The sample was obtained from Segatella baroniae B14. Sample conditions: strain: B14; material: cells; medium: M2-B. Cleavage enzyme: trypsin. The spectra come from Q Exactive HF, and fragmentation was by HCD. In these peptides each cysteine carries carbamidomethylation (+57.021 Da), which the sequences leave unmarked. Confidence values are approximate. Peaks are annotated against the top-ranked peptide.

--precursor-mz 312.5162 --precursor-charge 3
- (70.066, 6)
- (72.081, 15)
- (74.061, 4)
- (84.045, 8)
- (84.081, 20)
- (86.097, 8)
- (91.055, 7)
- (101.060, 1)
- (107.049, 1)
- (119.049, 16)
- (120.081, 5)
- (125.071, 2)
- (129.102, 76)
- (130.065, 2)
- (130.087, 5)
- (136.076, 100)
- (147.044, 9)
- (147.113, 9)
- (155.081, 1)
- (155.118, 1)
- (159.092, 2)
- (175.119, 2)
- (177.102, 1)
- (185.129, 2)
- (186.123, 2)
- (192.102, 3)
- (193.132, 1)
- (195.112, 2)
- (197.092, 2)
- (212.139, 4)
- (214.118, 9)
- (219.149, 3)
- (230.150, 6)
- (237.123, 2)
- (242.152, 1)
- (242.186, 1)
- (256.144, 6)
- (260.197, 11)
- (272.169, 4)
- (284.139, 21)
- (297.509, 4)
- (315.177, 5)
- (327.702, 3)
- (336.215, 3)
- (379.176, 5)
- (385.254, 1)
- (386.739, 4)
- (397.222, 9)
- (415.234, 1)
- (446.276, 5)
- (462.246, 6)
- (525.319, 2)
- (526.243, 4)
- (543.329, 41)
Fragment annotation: 147.113 -> y1; 74.061 -> y1 2+; 260.197 -> y2; 446.276 -> y3; 543.329 -> y4; 272.169 -> y4 2+; 336.215 -> y5 2+; 386.739 -> y6 2+; 129.102 -> y1-H2O; 130.087 -> y1-NH3; 242.186 -> y2-H2O; 525.319 -> y4-H2O; 327.702 -> y5-NH3 2+; 237.123 -> a2; 212.139 -> int. TK-H2O; 230.150 -> int. TK; 256.144 -> int. PW-CO; 284.139 -> int. PW; 397.222 -> int. PWL; 70.066 -> immonium P; 84.081 -> immonium K-NH3; 86.097 -> immonium L/I; 136.076 -> immonium Y; 159.092 -> immonium W
Best hit: YTKPWLK - almost certain
Modifications: none | Chemical formula: C47H70N10O10 | Precursor error: -0.9 ppm | Intensity explained: 74% | Cleavages seen: 6 of 6 | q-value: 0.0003 | Source protein: SAM family protein (PBR_1676, D8DVR8) | Location: 203-209 | Species: Segatella baroniae | Neutral mass: 934.527 Da